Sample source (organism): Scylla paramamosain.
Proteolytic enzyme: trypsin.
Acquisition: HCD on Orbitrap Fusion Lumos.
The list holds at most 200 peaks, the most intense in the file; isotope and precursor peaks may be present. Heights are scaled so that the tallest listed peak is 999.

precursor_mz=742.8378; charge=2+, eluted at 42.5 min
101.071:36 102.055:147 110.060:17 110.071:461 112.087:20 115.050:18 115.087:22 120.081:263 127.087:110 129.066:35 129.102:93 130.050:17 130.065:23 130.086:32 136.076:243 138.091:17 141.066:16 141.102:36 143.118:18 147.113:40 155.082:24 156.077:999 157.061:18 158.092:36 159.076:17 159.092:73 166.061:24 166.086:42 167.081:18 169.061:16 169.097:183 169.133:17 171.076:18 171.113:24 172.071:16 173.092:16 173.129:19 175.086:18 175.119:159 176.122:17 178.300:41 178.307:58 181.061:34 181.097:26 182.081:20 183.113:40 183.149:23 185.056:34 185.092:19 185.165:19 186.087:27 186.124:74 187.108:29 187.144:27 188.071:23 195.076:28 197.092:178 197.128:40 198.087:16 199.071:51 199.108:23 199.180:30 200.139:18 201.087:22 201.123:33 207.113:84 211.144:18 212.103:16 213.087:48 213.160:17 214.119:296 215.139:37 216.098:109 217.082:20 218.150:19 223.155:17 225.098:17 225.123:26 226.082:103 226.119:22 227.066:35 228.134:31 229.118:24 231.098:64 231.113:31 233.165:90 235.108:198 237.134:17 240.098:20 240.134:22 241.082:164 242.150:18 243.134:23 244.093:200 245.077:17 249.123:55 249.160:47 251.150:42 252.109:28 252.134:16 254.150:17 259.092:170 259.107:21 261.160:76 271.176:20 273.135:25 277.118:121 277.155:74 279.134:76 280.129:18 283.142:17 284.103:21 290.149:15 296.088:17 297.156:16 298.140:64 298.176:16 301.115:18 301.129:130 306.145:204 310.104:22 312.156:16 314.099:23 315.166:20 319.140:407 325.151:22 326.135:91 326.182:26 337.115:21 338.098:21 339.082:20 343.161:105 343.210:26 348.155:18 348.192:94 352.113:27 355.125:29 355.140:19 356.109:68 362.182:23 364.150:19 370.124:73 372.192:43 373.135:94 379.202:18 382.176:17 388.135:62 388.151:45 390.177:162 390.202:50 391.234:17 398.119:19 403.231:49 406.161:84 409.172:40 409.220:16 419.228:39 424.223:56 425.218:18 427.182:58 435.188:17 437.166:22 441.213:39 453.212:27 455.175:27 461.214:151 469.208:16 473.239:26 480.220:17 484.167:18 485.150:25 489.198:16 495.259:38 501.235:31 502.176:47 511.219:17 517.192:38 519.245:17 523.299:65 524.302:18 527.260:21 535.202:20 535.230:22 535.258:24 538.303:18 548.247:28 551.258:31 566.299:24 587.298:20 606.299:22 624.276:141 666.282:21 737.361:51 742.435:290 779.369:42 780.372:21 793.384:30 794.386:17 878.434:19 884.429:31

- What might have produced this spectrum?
    VNEEEFIYAAYH (near certain, 99%)

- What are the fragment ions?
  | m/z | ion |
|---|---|
| 102.055 | immonium E |
| 110.071 | immonium H |
| 120.081 | immonium F |
| 136.076 | immonium Y |
| 156.077 | y1 |
| 186.124 | a2 |
| 197.092 | b2-NH3 |
| 207.113 | int(YA-CO) |
| 214.119 | b2 |
| 216.098 | int(NE-CO) |
| 226.082 | int(NE-H2O) |
| 231.098 | int(EE-CO) |
| 233.165 | int(FI-CO) |
| 235.108 | int(YA) |
| 241.082 | int(EE-H2O) |
| 244.093 | int(NE) |
| 249.123 | int(EF-CO) |
| 249.160 | int(IY-CO) |
| 259.092 | int(EE) |
| 259.107 | int(EF-H2O) |
| 261.160 | int(FI) |
| 277.118 | int(EF) |
| 277.155 | int(IY) |
| 301.129 | y2-H2O |
| 306.145 | int(YAA) |
| 315.166 | a3 |
| 319.140 | y2 |
| 325.151 | b3-H2O |
| 326.135 | b3-NH3 |
| 343.161 | b3 |
| 348.192 | int(IYA) |
| 355.125 | int(NEE-H2O) |
| 370.124 | int(EEE-H2O) |
| 372.192 | int(EFI-H2O) |
| 373.135 | int(NEE) |
| 388.135 | int(EEE) |
| 388.151 | int(EEF-H2O) |
| 390.177 | y3 |
| 390.202 | int(EFI) |
| 406.161 | int(EEF) |
| 419.228 | int(IYAA) |
| 424.223 | int(FIY) |
| 455.175 | b4-NH3 |
| 461.214 | y4 |
| 469.208 | int(YAAY) |
| 495.259 | int(FIYA) |
| 502.176 | int(NEEE) |
| 519.245 | int(EEFI) |
| 535.202 | int(EEEF) |
| 624.276 | y5 |
| 737.361 | y6 |
| 884.429 | y7 |